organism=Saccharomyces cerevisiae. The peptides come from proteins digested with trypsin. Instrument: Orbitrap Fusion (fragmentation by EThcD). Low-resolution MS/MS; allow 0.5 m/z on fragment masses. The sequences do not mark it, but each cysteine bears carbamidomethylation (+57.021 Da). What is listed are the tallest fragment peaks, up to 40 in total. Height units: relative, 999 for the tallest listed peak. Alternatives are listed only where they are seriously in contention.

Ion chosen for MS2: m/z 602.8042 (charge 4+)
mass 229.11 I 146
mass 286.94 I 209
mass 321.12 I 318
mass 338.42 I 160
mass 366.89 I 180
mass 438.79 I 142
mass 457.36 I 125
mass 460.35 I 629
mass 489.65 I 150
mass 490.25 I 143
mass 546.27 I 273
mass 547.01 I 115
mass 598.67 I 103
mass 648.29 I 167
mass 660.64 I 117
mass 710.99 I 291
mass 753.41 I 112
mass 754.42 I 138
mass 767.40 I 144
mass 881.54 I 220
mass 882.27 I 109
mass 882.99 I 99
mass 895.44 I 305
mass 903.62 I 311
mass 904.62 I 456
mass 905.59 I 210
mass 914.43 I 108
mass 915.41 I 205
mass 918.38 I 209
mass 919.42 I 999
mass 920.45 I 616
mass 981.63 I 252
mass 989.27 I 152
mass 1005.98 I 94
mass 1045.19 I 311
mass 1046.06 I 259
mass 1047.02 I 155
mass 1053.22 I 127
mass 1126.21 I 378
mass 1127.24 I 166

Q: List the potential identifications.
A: FRKPEGVFLDITEPDSIECR, high, 99%

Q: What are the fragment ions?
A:
ion	m/z
c19++	1126.21
c2+	321.12
z18++	1045.19
c12++	710.99
c4+	546.27
c15++	881.54
z5+	648.29
z8+	989.27
y18++	1053.22
c11++	660.64

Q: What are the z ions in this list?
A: z5, z8 and z18.

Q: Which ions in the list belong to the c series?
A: c2, c4, c11, c12, c15 and c19.